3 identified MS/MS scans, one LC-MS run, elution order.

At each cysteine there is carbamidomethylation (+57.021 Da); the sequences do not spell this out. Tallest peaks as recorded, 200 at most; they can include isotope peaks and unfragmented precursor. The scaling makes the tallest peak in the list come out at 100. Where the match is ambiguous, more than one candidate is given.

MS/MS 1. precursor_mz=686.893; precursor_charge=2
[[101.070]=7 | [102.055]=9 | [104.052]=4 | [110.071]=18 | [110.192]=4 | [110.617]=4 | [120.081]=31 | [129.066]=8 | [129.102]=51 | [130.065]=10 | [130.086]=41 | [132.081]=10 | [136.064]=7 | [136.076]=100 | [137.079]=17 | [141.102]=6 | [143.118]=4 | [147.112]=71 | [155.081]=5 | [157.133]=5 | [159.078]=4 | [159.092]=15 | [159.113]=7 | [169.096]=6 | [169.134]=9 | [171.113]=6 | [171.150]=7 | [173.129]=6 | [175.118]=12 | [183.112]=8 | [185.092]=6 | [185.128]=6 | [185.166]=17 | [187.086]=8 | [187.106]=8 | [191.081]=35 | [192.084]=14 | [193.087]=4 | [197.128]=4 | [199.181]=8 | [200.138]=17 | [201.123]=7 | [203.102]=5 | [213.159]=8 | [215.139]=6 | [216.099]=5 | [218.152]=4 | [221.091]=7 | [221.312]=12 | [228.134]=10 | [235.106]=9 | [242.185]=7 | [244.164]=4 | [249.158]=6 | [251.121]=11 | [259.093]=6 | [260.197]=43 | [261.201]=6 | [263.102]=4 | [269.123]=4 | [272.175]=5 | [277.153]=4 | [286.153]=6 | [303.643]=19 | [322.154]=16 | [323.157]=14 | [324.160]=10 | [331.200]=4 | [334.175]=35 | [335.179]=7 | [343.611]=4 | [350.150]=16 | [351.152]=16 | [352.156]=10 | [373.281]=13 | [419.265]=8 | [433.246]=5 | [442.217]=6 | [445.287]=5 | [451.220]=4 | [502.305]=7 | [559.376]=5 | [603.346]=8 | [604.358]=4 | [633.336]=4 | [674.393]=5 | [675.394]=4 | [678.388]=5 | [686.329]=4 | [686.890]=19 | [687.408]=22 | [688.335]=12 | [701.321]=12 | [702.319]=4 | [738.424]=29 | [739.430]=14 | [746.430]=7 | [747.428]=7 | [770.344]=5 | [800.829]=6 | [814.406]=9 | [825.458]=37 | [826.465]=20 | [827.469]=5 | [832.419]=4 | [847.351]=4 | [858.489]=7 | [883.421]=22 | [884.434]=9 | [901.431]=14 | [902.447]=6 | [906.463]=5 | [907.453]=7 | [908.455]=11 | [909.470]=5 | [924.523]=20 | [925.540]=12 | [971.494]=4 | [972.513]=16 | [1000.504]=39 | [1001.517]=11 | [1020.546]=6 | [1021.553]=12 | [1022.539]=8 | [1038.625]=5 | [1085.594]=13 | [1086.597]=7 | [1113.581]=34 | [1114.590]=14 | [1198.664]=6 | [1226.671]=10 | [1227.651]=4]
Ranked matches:
- ERDSNVLSVIIK (high, 99%)
Fragment matches:
- a(1), 102.055
- y(1)-H2O, 129.102
- y(1)-NH3, 130.086
- y(1), 147.112
- y(2)-H2O, 242.185
- y(2), 260.197
- y(2) M+1, 261.201
- b(2)-NH3, 269.123
- b(2), 286.153
- y(3), 373.281
- b(8)-H2O++, 442.217
- b(8)++, 451.220
- y(5), 559.376
- p-NH3++, 678.388
- p++, 686.890
- b(6), 701.321
- b(6) M+1, 702.319
- b(7), 814.406
- b(8)-H2O, 883.421
- b(8), 901.431
- a(9), 972.513
- b(9), 1000.504
- a(10), 1085.594
- a(10) M+1, 1086.597
- b(10), 1113.581
- b(10) M+1, 1114.590
- b(11), 1226.671

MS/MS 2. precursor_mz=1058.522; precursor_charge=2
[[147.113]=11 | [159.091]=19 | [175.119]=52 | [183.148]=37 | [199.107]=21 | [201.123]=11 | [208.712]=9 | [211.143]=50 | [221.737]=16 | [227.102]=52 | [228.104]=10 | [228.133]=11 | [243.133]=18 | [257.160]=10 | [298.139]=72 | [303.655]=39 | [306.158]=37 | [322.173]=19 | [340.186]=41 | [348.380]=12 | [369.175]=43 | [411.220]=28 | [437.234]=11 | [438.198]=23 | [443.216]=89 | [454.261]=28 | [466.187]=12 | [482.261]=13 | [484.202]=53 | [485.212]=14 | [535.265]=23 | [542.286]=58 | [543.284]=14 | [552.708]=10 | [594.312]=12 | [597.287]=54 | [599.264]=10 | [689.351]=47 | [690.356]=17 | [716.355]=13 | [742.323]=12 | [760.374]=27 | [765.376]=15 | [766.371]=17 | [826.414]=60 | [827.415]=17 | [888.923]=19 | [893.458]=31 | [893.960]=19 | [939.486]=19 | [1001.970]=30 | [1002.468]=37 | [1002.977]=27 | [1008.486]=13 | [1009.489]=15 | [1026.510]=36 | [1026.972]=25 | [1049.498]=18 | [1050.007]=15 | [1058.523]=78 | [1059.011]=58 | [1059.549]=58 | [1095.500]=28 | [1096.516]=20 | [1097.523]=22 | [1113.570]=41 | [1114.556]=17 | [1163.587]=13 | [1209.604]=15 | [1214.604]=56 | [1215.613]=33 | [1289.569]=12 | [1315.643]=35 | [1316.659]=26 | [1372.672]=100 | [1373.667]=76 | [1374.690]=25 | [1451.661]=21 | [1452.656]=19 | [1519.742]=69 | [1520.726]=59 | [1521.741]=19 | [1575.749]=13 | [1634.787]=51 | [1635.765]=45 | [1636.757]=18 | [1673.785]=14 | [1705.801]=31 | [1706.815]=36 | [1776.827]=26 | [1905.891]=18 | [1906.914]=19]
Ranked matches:
- LPEAADFGTTSSLHFVHMR (fairly high, 90%)
Fragment matches:
- y(1), 175.119
- a(2), 183.148
- PE-CO internal, 199.107
- SL internal, 201.123
- b(2), 211.143
- PE internal, 227.102
- PE internal M+1, 228.104
- PEA internal, 298.139
- y(2), 306.158
- b(3)-H2O, 322.173
- b(3), 340.186
- PEAA internal, 369.175
- b(4), 411.220
- y(3), 443.216
- a(5), 454.261
- b(5), 482.261
- PEAAD internal, 484.202
- y(4), 542.286
- y(4) M+1, 543.284
- b(6), 597.287
- y(5), 689.351
- y(5) M+1, 690.356
- y(13)++, 760.374
- y(6), 826.414
- y(6) M+1, 827.415
- y(16)++, 888.923
- y(7), 939.486
- y(18)++, 1001.970
- y(18)++ M+1, 1002.468
- y(18)++ M+2, 1002.977
- y(8)-NH3, 1009.489
- y(8), 1026.510
- p-H2O++, 1049.498
- p-H2O++ M+1, 1050.007
- y(9)-NH3, 1096.516
- y(9)-NH3 M+1, 1097.523
- y(9), 1113.570
- y(10), 1214.604
- y(10) M+1, 1215.613
- y(11), 1315.643
- y(12), 1372.672
- y(12) M+1, 1373.667
- y(13), 1519.742
- y(14), 1634.787
- b(16), 1673.785
- y(15), 1705.801
- y(15) M+1, 1706.815
- y(16), 1776.827
- y(17), 1905.891

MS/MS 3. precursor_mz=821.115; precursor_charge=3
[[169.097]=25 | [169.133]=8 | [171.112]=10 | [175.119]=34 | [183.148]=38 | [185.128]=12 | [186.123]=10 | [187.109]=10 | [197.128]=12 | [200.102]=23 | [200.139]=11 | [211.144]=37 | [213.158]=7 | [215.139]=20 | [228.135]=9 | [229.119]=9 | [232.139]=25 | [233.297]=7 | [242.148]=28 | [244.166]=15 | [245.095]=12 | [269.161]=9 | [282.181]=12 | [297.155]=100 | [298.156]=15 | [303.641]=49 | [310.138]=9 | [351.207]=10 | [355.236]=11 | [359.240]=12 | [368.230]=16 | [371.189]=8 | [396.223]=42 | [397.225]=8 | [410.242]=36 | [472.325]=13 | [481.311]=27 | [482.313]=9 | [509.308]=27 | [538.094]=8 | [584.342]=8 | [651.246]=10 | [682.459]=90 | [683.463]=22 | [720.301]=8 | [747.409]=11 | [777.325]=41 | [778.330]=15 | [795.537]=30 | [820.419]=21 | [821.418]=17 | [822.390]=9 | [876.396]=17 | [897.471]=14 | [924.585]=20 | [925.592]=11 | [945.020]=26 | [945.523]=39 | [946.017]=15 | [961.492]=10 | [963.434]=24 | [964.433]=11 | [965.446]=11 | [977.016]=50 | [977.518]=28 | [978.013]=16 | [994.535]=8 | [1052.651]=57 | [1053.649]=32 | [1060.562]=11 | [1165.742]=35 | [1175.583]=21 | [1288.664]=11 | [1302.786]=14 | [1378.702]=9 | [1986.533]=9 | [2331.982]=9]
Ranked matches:
- LPAQVPM(+15.99)EYNHLQEIPIIALR (high, 99%)
Fragment matches:
- y(1), 175.119
- a(2), 183.148
- b(2), 211.144
- b(3), 282.181
- PAQ internal, 297.155
- PAQ internal M+1, 298.156
- y(3), 359.240
- LQE internal, 371.189
- PAQV internal, 396.223
- PAQV internal M+1, 397.225
- b(4), 410.242
- y(4), 472.325
- a(5), 481.311
- a(5) M+1, 482.313
- b(5), 509.308
- PM(+15.99)EYN internal, 651.246
- y(6), 682.459
- y(6) M+1, 683.463
- y(7), 795.537
- y(8), 924.585
- y(8) M+1, 925.592
- y(16)-CH4SO++, 945.020
- y(16)-CH4SO++ M+1, 945.523
- y(16)-CH4SO++ M+2, 946.017
- y(16)++, 977.016
- y(16)++ M+1, 977.518
- y(16)++ M+2, 978.013
- y(9), 1052.651
- y(9) M+1, 1053.649
- y(10), 1165.742
- y(11), 1302.786

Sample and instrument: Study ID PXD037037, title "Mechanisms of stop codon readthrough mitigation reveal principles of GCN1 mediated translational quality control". The study covers Caenorhabditis elegans and Homo sapiens. Protein digestion was performed with trypsin. The spectra come from Q Exactive HF, and fragmentation was by HCD.